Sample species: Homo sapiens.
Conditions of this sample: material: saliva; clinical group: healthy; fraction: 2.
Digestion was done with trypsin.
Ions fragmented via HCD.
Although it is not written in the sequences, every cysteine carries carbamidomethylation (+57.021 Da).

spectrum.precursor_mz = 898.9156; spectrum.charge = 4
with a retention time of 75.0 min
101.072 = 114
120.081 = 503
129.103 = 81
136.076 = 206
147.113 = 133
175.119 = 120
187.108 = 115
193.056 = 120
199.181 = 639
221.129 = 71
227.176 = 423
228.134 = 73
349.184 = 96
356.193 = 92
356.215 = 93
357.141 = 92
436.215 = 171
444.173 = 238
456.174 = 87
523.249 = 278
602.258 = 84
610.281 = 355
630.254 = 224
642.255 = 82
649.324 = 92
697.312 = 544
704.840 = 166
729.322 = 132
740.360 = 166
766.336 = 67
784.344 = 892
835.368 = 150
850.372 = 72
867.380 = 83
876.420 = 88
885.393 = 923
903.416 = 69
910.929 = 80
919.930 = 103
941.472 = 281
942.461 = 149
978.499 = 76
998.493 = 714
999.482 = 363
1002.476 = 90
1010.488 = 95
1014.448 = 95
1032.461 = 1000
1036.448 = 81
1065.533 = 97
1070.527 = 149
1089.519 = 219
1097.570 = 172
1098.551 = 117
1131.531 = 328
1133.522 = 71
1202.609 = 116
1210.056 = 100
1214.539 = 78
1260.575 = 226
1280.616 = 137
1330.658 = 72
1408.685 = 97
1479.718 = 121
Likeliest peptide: LLEGEDAHLSSQQASGQSYSSREVFTSSSSSSSR with an M+1 precursor 0.75; or LLEGEDAHLSSQQASGQSYSSR[Deamidated]EVFTSSSSSSSR 0.10
Peak labels for the leading candidate:
y10+	1032.461
y9+	885.393
y8+	784.344
a2+	199.181
y7+	697.312
imm. F	120.081
b2+	227.176
y6+	610.281
y11+	1131.531
y5+	523.249
y12+	1260.575
imm. Y	136.076
y4+	436.215
b13++	704.840
b14++	740.360
b12+	1280.616
b14+	1479.718
y1+	175.119
imm. Q	101.072
b18++	919.930
b13+	1408.685
b10+	1065.533
y3+	349.184
y10-H2O+	1014.448
b3+	356.215
b17++	876.420
y9-H2O+	867.380
b18-H2O++	910.929
b9+	978.499
y8-H2O+	766.336